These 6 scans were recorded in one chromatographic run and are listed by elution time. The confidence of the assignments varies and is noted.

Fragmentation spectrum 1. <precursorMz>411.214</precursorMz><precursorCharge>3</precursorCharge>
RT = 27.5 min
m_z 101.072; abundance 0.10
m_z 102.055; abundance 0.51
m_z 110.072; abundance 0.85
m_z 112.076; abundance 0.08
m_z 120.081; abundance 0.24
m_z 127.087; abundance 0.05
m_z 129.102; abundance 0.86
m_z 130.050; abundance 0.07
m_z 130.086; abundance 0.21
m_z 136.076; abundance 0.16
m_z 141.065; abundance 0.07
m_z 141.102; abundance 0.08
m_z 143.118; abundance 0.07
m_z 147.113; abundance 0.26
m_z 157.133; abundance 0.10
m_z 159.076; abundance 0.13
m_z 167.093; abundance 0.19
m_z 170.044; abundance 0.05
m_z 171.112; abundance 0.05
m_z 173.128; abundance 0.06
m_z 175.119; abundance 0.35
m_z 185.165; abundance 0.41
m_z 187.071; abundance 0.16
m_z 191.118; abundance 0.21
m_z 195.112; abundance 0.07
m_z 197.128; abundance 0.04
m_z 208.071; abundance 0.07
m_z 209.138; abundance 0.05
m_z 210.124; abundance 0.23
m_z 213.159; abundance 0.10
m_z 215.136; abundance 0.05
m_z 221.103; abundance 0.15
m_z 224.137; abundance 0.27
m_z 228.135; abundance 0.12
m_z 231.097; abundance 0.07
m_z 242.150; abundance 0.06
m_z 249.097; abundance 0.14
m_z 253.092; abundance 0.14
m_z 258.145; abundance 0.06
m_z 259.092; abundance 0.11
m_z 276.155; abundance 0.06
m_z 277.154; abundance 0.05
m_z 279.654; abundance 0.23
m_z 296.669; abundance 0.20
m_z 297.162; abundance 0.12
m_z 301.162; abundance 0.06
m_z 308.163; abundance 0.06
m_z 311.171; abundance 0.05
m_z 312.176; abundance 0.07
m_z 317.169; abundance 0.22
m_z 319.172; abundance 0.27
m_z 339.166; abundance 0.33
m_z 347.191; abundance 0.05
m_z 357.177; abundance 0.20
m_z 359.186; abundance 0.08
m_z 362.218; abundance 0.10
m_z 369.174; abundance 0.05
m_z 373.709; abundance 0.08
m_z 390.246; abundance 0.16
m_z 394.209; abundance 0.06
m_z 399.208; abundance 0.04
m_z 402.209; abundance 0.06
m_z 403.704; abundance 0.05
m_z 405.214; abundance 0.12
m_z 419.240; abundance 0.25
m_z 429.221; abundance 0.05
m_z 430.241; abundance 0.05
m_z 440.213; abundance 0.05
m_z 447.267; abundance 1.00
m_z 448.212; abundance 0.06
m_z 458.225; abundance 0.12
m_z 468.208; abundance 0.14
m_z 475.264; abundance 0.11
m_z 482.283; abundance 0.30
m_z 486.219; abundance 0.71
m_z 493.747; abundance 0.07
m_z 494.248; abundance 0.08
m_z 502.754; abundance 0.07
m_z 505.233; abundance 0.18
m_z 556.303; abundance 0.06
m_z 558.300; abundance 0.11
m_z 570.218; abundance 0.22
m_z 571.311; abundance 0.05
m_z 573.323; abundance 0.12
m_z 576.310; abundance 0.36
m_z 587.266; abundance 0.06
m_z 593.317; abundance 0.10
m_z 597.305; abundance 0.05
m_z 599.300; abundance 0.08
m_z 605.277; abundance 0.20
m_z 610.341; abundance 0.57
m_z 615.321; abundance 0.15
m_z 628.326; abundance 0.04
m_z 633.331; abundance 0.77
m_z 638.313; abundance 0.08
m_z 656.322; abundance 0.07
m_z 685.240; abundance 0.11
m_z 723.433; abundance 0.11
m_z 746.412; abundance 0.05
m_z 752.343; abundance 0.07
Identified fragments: 147.113 = y1, 390.246 = y3, 447.267 = y4, 224.137 = y4^2, 576.310 = y5, 633.331 = y6, 317.169 = y6^2, 746.412 = y7, 373.709 = y7^2, 502.754 = y9^2, 228.135 = b2, 357.177 = b3, 486.219 = b4, 599.300 = b5, 656.322 = b6, 129.102 = y1-H2O, 130.086 = y1-NH3, 430.241 = y4-NH3, 558.300 = y5-H2O, 279.654 = y5-H2O^2, 615.321 = y6-H2O, 308.163 = y6-H2O^2, 493.747 = y9-H2O^2, 210.124 = b2-H2O, 339.166 = b3-H2O, 468.208 = b4-H2O, 638.313 = b6-H2O, 458.225 = a4, 571.311 = a5, 628.326 = a6, 405.214 = p-H2O^3, 301.162 = internal GSR, 102.055 = imm E, 494.248 = y9-H2O^2 iso1
Ranking: {"[Formyl]-AKEELGEGSRK": "probable"}

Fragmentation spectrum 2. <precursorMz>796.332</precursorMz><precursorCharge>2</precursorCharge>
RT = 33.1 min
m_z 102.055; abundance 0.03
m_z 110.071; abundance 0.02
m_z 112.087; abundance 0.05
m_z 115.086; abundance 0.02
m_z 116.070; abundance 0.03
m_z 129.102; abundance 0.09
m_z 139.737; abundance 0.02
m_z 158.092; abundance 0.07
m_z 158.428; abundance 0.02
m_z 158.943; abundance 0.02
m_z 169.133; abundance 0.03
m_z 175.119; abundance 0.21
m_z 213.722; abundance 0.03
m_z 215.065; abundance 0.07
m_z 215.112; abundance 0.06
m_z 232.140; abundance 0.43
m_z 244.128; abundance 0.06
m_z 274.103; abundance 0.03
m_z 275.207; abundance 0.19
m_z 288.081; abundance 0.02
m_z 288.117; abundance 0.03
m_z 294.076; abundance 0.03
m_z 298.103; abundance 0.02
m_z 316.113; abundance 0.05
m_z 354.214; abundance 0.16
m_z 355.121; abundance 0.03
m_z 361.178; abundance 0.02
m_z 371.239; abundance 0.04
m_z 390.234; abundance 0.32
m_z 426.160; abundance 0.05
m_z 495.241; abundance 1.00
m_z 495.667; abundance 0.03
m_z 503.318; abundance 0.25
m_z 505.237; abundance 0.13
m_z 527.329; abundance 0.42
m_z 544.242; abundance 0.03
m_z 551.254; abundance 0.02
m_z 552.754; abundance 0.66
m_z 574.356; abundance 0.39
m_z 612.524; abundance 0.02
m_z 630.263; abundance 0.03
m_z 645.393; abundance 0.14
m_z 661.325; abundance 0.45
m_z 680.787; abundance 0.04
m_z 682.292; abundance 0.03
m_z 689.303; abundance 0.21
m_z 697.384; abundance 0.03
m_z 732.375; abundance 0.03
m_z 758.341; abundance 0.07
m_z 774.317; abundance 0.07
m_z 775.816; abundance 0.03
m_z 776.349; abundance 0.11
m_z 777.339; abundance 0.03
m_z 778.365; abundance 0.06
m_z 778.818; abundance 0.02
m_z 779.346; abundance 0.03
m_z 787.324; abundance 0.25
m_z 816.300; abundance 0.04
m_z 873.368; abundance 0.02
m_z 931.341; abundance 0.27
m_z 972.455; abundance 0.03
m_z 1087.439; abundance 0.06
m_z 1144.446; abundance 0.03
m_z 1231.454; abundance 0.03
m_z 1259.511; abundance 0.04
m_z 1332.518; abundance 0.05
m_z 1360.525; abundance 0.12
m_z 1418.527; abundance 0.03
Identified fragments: 175.119 = y1, 232.140 = y2, 361.178 = y3, 505.237 = y5, 661.325 = y7, 776.349 = y8, 495.241 = y10^2, 552.754 = y11^2, 689.303 = y14^2, 215.065 = b2, 316.113 = b3, 931.341 = b9, 1087.439 = b11, 1144.446 = b12, 1360.525 = b14, 158.092 = y1-NH3, 215.112 = y2-NH3, 758.341 = y8-H2O, 972.455 = y10-NH3, 544.242 = y11-NH3^2, 1259.511 = y13-NH3, 630.263 = y13-NH3^2, 680.787 = y14-NH3^2, 298.103 = b3-H2O, 355.121 = b4-H2O, 288.117 = a3, 787.324 = p-H2O^2, 244.128 = internal VGS, 274.103 = internal TGD, 288.081 = internal GDD, 102.055 = imm E, 112.087 = imm R-NH3
Ranking: {"[Formyl]-GETGDDGRDGVGSEGR": "probable"}

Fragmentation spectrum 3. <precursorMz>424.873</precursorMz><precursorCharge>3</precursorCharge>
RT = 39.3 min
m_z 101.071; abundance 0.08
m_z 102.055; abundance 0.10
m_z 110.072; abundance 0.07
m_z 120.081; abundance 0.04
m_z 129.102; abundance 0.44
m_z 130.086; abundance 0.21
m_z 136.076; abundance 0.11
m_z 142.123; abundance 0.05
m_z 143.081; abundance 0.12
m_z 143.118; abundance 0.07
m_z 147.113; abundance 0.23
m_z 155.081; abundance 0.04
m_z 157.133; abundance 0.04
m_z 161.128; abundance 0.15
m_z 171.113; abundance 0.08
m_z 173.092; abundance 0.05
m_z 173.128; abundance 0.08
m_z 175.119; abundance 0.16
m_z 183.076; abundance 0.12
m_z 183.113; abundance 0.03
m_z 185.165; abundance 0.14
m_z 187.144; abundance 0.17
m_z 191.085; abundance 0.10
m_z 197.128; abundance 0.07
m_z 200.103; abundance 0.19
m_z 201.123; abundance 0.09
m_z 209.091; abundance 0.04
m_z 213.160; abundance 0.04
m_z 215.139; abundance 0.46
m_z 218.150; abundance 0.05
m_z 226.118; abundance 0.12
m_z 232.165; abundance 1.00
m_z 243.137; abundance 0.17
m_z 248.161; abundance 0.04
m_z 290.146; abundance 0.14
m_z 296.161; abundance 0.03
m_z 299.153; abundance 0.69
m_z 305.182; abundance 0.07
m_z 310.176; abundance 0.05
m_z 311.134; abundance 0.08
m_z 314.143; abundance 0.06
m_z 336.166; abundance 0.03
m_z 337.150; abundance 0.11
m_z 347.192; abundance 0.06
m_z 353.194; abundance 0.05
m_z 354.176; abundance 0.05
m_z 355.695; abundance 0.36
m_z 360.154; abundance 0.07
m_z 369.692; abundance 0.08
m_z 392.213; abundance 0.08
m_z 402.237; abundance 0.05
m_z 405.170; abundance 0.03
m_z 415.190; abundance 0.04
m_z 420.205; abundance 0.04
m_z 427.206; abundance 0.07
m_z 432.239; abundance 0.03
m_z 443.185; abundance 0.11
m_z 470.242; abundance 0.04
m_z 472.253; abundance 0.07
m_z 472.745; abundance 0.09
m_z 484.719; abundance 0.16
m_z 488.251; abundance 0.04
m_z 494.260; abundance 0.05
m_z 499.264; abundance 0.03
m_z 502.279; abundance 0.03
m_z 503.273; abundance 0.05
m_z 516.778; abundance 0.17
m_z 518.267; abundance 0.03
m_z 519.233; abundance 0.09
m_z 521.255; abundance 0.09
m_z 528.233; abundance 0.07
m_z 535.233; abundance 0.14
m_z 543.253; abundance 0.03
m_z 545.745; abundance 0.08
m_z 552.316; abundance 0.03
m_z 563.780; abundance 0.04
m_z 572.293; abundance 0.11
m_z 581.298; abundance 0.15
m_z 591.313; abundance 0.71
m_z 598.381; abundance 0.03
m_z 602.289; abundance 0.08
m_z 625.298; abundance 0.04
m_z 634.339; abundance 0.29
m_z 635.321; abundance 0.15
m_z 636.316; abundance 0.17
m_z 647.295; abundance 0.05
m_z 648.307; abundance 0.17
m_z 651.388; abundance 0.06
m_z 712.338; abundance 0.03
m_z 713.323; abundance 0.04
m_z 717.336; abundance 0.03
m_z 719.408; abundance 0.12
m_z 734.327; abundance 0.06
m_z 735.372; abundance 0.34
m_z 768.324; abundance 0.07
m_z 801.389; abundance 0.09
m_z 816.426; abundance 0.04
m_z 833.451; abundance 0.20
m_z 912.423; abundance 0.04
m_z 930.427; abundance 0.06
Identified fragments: 147.113 = y1, 218.150 = y2, 305.182 = y3, 392.213 = y4, 129.102 = y1-H2O, 130.086 = y1-NH3, 201.123 = y2-NH3, 102.055 = imm E
Ranking: {"[Formyl]-EVPAANSSPSSAK": "outside chance", "SLKDFYGEDAK": "outside chance", "EVPAANS[Formyl]SPSSAK": "outside chance", "EVPAANSS[Formyl]PSSAK": "outside chance"}

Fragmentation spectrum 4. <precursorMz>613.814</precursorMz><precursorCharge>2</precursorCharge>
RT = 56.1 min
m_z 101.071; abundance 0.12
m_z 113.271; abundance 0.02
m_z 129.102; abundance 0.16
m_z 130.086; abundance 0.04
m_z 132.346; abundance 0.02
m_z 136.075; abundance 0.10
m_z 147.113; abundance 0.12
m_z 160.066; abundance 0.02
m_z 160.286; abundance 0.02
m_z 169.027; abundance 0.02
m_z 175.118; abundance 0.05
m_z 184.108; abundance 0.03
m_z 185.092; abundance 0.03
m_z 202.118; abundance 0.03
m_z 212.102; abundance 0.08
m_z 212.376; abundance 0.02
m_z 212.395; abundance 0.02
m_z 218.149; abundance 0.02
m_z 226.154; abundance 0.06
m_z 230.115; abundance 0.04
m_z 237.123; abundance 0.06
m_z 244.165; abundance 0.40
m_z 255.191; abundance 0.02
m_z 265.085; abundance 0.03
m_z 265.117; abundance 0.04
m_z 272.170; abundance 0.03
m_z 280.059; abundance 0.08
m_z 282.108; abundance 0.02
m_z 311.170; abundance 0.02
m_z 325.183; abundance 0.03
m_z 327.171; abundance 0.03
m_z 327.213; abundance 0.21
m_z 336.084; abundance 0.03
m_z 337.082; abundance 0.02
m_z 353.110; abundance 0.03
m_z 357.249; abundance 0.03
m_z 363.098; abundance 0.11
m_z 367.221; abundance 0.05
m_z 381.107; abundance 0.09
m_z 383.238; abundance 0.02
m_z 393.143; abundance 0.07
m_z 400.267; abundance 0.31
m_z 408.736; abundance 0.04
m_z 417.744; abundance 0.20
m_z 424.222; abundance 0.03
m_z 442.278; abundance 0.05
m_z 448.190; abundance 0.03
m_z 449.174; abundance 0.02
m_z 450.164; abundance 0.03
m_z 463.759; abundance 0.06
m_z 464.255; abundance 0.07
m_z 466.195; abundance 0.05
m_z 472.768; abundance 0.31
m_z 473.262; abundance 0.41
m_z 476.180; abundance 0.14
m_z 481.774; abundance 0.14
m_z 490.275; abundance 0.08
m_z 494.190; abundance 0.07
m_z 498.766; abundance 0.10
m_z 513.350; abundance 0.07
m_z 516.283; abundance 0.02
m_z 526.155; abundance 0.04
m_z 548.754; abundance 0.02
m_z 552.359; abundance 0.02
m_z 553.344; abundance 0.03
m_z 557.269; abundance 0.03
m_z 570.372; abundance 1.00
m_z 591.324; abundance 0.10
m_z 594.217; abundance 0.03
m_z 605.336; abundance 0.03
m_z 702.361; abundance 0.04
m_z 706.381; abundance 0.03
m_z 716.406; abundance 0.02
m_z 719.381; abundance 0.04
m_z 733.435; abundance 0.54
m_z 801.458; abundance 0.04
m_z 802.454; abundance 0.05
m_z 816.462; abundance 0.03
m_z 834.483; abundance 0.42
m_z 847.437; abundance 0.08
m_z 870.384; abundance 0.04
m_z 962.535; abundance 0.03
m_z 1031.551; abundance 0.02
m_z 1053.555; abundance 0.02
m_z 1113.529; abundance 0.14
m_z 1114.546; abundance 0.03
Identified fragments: 147.113 = y1, 244.165 = y2, 400.267 = y3, 513.350 = y4, 570.372 = y5, 733.435 = y6, 367.221 = y6^2, 834.483 = y7, 417.744 = y7^2, 962.535 = y8, 481.774 = y8^2, 1113.529 = y9, 557.269 = y9^2, 265.085 = b2, 393.143 = b3, 494.190 = b4, 129.102 = y1-H2O, 130.086 = y1-NH3, 226.154 = y2-H2O, 383.238 = y3-NH3, 553.344 = y5-NH3, 716.406 = y6-NH3, 408.736 = y7-H2O^2, 472.768 = y8-H2O^2, 473.262 = y8-NH3^2, 548.754 = y9-NH3^2, 476.180 = b4-H2O, 466.195 = a4, 202.118 = internal QT-CO, 212.102 = internal QT-H2O, 230.115 = internal QT, 237.123 = internal TY-CO, 265.117 = internal TY, 280.059 = internal C[Trioxidation]Q, 327.213 = internal GLR, 363.098 = internal C[Trioxidation]QT-H2O, 381.107 = internal C[Trioxidation]QT, 490.275 = internal YGLR, 101.071 = imm Q, 136.075 = imm Y
Ranking: {"IC[Trioxidation]QTYGLRPK": "probable"}

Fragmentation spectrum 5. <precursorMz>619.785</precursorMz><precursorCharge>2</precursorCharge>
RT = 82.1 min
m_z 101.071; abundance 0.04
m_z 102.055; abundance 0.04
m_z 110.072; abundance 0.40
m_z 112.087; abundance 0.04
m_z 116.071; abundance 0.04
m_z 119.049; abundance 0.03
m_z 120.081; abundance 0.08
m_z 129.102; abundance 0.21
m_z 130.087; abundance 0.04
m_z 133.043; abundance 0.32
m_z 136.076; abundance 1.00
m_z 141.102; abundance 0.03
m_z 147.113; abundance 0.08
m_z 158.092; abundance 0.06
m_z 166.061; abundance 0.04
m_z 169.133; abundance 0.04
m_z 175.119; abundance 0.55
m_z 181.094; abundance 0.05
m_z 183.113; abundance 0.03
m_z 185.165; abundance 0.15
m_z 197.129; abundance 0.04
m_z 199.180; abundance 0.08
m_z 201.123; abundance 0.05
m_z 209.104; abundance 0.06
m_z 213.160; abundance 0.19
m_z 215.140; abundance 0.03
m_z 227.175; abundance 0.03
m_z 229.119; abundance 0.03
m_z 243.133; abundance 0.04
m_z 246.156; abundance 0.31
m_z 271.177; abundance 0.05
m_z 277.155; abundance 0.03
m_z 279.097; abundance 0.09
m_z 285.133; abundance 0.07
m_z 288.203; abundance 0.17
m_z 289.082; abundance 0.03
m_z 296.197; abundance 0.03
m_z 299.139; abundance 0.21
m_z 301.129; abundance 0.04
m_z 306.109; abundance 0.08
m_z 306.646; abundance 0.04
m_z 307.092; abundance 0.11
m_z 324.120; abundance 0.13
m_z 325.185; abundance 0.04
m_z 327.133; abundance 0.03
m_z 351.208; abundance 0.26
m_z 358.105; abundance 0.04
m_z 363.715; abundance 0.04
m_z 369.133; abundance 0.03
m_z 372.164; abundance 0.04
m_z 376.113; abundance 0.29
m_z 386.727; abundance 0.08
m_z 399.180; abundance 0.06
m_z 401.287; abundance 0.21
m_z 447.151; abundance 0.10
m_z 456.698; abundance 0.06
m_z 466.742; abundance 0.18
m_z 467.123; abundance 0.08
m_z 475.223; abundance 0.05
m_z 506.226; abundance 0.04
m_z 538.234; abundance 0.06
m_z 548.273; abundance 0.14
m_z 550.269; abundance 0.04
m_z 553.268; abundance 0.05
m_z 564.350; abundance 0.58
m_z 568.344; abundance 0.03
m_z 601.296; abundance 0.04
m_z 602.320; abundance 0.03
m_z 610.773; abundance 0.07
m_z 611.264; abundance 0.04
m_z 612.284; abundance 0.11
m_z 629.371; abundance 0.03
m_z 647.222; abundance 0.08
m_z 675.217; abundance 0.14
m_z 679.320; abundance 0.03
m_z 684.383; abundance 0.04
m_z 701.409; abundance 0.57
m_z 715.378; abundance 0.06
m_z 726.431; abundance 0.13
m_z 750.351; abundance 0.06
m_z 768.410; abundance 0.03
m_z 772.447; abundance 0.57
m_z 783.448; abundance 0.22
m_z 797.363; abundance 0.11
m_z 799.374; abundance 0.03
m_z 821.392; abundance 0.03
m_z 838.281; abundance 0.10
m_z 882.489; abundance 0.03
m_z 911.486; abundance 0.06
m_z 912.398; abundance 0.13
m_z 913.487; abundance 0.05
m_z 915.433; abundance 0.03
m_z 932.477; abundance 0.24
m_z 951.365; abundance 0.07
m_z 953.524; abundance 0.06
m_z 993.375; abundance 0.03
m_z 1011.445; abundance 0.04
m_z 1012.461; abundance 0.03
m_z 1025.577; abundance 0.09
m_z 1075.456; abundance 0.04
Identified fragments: 175.119 = y1, 288.203 = y2, 401.287 = y3, 564.350 = y4, 701.409 = y5, 351.208 = y5^2, 772.447 = y6, 386.727 = y6^2, 932.477 = y7, 466.742 = y7^2, 548.273 = y8^2, 307.092 = b2, 467.123 = b3, 675.217 = b5, 838.281 = b6, 951.365 = b7, 158.092 = y1-NH3, 271.177 = y2-NH3, 684.383 = y5-NH3, 289.082 = b2-H2O, 279.097 = a2, 647.222 = a5, 610.773 = p-H2O^2, 199.180 = internal LI-CO, 209.104 = internal AH, 227.175 = internal LI, 277.155 = internal YL, 301.129 = internal HY, 369.133 = internal C[Carbamidomethyl]AH, 372.164 = internal AHY, 110.072 = imm H, 112.087 = imm R-NH3, 133.043 = imm C(cam), 136.076 = imm Y
Ranking: {"[Formyl]-DYC[Carbamidomethyl]AHYLIR": "probable"}

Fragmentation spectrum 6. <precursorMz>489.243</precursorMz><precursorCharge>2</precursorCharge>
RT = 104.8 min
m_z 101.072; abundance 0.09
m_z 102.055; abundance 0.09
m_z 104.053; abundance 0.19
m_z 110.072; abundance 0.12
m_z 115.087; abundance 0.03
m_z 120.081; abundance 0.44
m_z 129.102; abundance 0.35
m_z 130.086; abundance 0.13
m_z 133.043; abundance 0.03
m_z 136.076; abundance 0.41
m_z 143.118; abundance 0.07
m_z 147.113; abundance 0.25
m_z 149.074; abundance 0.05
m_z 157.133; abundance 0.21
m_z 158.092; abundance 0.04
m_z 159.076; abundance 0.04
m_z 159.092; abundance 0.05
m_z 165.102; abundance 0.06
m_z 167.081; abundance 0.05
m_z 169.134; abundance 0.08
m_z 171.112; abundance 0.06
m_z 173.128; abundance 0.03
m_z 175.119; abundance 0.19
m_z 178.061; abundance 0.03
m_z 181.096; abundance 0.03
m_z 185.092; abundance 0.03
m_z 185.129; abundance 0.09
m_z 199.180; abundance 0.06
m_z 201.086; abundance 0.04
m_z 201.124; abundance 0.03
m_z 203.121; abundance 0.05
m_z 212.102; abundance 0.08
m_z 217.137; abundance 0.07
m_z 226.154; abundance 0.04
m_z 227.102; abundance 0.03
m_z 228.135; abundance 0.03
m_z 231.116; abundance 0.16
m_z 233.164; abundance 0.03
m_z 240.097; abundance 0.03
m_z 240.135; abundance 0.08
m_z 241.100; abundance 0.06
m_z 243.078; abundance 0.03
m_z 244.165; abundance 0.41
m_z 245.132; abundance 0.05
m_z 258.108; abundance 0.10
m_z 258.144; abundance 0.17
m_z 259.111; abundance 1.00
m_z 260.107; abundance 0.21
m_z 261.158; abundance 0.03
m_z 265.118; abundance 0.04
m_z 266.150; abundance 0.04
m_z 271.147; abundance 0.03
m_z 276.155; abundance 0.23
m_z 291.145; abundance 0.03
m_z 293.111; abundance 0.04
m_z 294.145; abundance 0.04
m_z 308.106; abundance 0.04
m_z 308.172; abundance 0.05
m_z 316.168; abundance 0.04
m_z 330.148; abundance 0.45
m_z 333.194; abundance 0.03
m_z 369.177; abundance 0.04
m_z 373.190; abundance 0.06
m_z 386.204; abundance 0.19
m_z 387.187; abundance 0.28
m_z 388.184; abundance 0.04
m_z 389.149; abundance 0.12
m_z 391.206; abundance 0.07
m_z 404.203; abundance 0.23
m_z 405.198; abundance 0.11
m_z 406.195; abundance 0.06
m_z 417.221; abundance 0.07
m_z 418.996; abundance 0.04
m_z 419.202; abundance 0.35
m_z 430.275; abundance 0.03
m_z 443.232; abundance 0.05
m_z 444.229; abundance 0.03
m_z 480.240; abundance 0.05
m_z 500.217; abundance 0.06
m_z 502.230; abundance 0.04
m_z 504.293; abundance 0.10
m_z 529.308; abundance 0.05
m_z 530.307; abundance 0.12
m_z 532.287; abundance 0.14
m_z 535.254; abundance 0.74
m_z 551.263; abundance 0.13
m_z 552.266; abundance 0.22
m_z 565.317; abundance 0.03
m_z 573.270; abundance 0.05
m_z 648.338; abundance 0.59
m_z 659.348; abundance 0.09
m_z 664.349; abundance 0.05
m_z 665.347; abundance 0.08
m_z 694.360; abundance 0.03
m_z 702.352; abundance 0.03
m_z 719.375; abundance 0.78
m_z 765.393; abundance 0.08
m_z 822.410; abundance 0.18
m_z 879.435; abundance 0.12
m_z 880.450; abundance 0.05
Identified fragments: 147.113 = y1, 276.155 = y2, 535.254 = y4, 648.338 = y5, 719.375 = y6, 259.111 = b2, 330.148 = b3, 443.232 = b4, 129.102 = y1-H2O, 130.086 = y1-NH3, 258.144 = y2-H2O, 386.204 = y3-H2O, 387.187 = y3-NH3, 702.352 = y6-NH3, 241.100 = b2-H2O, 231.116 = a2, 480.240 = p-H2O^2, 143.118 = internal VA-CO, 157.133 = internal AL-CO, 171.112 = internal VA, 185.129 = internal AL, 217.137 = internal LM-CO, 240.097 = internal QE-H2O, 245.132 = internal LM, 258.108 = internal QE, 260.107 = internal MQ, 316.168 = internal ALM, 373.190 = internal LMQ, 389.149 = internal MQE, 444.229 = internal ALMQ, 502.230 = internal LMQE, 101.072 = imm Q, 102.055 = imm E, 104.053 = imm M
Ranking: {"[Formyl]-MVALMQEK": "probable"}

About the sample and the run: Biological source: Mus musculus. Digestion: trypsin.